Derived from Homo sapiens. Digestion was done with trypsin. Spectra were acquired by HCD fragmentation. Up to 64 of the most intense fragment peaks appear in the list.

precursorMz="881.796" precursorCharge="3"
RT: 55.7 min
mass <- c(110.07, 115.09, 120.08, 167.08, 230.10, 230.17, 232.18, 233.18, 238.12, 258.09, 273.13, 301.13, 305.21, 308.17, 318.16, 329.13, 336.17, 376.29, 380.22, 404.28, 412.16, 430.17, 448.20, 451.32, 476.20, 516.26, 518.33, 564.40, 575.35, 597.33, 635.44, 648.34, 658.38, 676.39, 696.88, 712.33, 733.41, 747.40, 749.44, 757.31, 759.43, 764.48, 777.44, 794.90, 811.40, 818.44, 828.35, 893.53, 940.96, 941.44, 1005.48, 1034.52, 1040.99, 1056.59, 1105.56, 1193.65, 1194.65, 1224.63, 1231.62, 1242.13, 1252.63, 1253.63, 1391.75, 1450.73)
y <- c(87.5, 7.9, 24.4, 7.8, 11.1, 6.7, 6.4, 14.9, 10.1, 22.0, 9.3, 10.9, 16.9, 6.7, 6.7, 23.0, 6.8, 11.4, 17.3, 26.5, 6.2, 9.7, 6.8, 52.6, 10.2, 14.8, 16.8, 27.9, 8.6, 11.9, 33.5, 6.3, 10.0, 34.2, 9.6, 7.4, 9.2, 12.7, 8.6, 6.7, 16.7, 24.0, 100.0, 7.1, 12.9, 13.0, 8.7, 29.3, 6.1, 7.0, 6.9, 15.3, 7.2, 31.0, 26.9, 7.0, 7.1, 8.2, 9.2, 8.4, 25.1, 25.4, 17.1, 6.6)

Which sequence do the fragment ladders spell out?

The precursor at m/z 881.796, charge 3+, has a neutral mass of 2642.366 Da.

y ions, from the C-terminus, starting at water plus a proton (19.018):
y1 451.32: +432.30 = K(+304.21)
y2 564.40: +113.08 = L/I
y3 635.44: +71.04 = A
y4 764.48: +129.04 = E
y5 893.53: +129.05 = E
y6 1056.59: +163.06 = Y
y7 1193.65: +137.06 = H
y9 1391.75: +198.10 = possibly P + T (order not shown)
Last y ion to whole peptide (MH+): 1251.62 = unidentified residues

b ions read from the N-terminal end; the starting point is a proton (1.007):
b1 404.28: +403.27 = V with the terminal +304.21
b2 518.33: +114.05 = N
b3 575.35: +57.02 = G
b4 676.39: +101.04 = T
b5 777.44: +101.05 = T
b7 1034.52: +257.08 = possibly C(+57.02) + P (order not shown)
b8 1105.56: +71.04 = A
b9 1252.63: +147.07 = F
b11 1450.73: +198.10 = possibly P + T (order not shown)

These steps get as far as [TMTpro]-VNGTT{257.08}AF{198.10}HYEEALK[TMTpro], leaving the gaps open. Each L may be isoleucine.

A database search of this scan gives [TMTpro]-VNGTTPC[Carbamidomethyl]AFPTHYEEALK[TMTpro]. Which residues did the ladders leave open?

PC[Carbamidomethyl] accounts for the 257.08 gap (calc. 257.083).
PT accounts for the 198.10 gap (calc. 198.100).
Calculated mass 2642.366 Da; observed 2642.366 Da.

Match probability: 0.99
Matched peaks: {"immonium H": 110.07, "immonium F": 120.08, "int PC[Carbamidomethyl]-CO": 230.10, "int PC[Carbamidomethyl]": 258.09, "int HY-CO": 273.13, "int HY": 301.13, "whole tag": 305.21, "int PTH-H2O": 318.16, "int PC[Carbamidomethyl]A": 329.13, "int PTH": 336.17, "a(1)+": 376.29, "b(1)+": 404.28, "int HYE-H2O": 412.16, "int HYE": 430.17, "y(1)+": 451.32, "int PC[Carbamidomethyl]AF": 476.20, "b(2)+": 518.33, "y(2)+": 564.40, "b(3)+": 575.35, "y(7)++": 597.33, "y(3)+": 635.44, "b(4)-H2O+": 658.38, "b(4)+": 676.39, "a(5)+": 749.44, "int PTHYEE": 757.31, "b(5)-H2O+": 759.43, "y(4)+": 764.48, "b(5)+": 777.44, "y(5)+": 893.53, "b(7)+": 1034.52, "y(6)+": 1056.59, "b(8)+": 1105.56, "y(7)+": 1193.65, "y(7)+ isotope": 1194.65, "a(9)+": 1224.63, "b(9)+": 1252.63, "b(9)+ isotope": 1253.63, "y(9)+": 1391.75, "b(11)+": 1450.73}